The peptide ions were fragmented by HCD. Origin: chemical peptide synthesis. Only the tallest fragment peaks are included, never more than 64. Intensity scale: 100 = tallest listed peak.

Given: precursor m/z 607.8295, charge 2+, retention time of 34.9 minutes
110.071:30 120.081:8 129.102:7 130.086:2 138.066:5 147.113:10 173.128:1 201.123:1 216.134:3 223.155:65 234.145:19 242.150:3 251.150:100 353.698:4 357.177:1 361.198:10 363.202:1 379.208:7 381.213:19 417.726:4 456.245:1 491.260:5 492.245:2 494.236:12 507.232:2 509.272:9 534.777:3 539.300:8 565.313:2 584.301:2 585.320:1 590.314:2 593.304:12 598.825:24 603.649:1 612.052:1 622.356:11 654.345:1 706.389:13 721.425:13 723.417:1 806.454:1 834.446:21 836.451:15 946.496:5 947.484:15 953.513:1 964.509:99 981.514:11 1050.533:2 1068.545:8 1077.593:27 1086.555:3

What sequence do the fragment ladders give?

Precursor: m/z 607.8295; charge: 2+; neutral mass: 1213.644 Da.

y series from the C-terminal end, starting value H2O + H+ (19.018):
y1 147.113: +128.095 = K
y2 234.145: +87.032 = S
y3 381.213: +147.068 = F
y4 509.272: +128.059 = Q
y5 622.356: +113.084 = L/I
y6 721.425: +99.069 = V
y7 836.451: +115.026 = D
y8 964.509: +128.058 = Q
y9 1077.593: +113.084 = L/I
End of the y ladder to MH+: 137.06 = H

b ladder, starting at 1.007 for a proton, read from the N-terminus:
b2 251.150: +250.143 = possibly H + L/I (order not shown)
b3 379.208: +128.058 = Q
b4 494.236: +115.028 = D
b5 593.304: +99.068 = V
b6 706.389: +113.085 = L/I
b7 834.446: +128.057 = Q
b8 981.514: +147.068 = F
b9 1068.545: +87.031 = S
Gap from the last b ion to MH+ - H2O: 128.10 = K

Answer: the peptide is HIQDVLQFSK, with calculated mass 1213.646 Da. These steps cannot tell L from I.

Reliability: confident
Ions assigned: 110.07 Imm-H | 120.08 Imm-F | 129.10 y1-H2O | 130.09 y1-NH3 | 147.11 y1 | 216.13 y2-H2O | 223.16 a2 | 234.15 y2 | 242.15 internal IQ | 251.15 b2 | 353.70 b6^2 | 357.18 internal IQD | 361.20 b3-H2O | 363.20 y3-H2O | 379.21 b3 | 381.21 y3 | 417.73 b7^2 | 456.25 internal IQDV | 491.26 b8^2 | 492.25 y4-NH3 | 494.24 b4 | 509.27 y4 | 534.78 b9^2 | 539.30 y9^2 | 565.31 a5 | 593.30 b5 | 598.83 precursor-H2O^2 | 622.36 y5 | 706.39 b6 | 721.43 y6 | 806.45 a7 | 834.45 b7 | 836.45 y7 | 946.50 y8-H2O | 947.48 y8-NH3 | 964.51 y8 | 981.51 b8 | 1050.53 b9-H2O | 1068.55 b9 | 1077.59 y9